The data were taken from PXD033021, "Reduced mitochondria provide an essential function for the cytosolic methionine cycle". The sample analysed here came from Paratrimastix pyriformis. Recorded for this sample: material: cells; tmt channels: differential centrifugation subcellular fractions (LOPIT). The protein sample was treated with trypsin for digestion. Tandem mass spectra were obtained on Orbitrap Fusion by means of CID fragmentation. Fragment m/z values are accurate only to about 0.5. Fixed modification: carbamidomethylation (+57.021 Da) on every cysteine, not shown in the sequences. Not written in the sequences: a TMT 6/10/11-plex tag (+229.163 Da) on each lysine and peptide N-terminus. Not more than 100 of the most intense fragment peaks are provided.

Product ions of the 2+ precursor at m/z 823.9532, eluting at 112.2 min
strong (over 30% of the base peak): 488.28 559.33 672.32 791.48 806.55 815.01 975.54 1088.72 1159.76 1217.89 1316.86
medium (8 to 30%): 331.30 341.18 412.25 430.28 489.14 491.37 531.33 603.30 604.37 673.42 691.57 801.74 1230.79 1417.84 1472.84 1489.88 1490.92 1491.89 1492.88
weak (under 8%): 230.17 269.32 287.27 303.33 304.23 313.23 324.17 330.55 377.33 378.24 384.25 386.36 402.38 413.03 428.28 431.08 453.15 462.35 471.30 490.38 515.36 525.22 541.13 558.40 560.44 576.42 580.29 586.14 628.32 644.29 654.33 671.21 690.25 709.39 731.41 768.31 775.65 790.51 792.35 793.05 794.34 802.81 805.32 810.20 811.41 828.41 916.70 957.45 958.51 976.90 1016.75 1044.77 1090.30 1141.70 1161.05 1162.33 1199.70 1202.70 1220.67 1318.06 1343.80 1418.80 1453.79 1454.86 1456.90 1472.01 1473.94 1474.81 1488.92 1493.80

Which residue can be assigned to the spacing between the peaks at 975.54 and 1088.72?
Between the peaks lies a gap of 113.18, matching leucine or isoleucine (L/I), for which the residue mass is 113.08.

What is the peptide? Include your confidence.
  TVELFPQDAIER | 0.99

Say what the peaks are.
y4	488.28
y5	603.30
y6	731.41
y7	828.41
y8	975.54
y9	1088.72
y10	1217.89
y11	1316.86
b1	331.30
b2	430.28
b3	559.33
b4	672.32
b7	1044.77
b8	1159.76
b9	1230.79
b10	1343.80
b11	1472.84
y2-17	287.27
y4-17	471.30
y7-17	811.41
y10-18	1199.70
b2-18	412.25
b4-18	654.33
b5-18	801.74
b11-18	1454.86
a1	303.33
a2	402.38
a3	531.33
a5	791.48
a9	1202.70
parent-18^2	815.01
y4 iso1	489.14
b3 iso1	560.44
b4 iso1	673.42
b5-18 iso1	802.81
y11 iso1	1318.06
b11 iso1	1473.94

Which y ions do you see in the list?
y4, y5, y6, y7, y8, y9, y10 and y11.

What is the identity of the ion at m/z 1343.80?
m/z 1343.80, ion b10, the first 10 residues (TVELFPQDAI), charge 1+.

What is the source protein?
Alanine transaminase (PAPYR_3344, A0ABQ8UMD4), residues 86 to 97.

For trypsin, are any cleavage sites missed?
No site was missed.